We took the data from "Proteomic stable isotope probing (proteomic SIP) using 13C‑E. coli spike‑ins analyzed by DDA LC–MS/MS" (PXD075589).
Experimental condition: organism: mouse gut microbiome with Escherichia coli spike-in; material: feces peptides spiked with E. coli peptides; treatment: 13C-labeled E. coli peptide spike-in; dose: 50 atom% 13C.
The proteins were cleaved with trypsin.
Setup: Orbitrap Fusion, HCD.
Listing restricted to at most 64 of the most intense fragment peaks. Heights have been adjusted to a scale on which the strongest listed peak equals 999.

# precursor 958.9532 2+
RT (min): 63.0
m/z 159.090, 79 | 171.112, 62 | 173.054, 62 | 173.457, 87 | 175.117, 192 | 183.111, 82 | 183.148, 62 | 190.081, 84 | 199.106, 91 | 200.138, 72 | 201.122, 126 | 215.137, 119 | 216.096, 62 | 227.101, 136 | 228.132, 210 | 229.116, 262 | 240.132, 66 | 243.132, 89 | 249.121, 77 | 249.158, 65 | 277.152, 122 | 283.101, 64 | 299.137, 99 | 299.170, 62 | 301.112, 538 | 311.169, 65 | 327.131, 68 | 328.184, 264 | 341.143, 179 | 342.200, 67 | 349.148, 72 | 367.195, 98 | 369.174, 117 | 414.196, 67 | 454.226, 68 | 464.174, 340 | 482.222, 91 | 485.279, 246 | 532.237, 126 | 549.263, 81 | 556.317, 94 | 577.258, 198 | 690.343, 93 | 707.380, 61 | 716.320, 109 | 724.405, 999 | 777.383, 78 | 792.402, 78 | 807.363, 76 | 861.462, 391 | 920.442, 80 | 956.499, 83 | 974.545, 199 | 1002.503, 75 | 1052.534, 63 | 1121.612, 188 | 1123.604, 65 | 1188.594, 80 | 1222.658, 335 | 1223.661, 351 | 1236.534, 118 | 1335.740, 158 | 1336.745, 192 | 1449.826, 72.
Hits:
1. INPENIDEYIAYDGYK (0.90)
Mods: none
Calculated monoisotopic mass: 1915.8840 Da
Precursor mass error: +4.1 ppm
Explained intensity: 8%
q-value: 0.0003
Order not fixed by the main ion series: I1-N2, P3-E4, N5-I6, D7-I10, A11-Y12, G14-K16
Peak annotations: a2 = 200.138; b2 = 228.132; y3 = 367.195; b4 = 454.226; y4 = 482.222; y6 = 716.320; y10 = 1236.534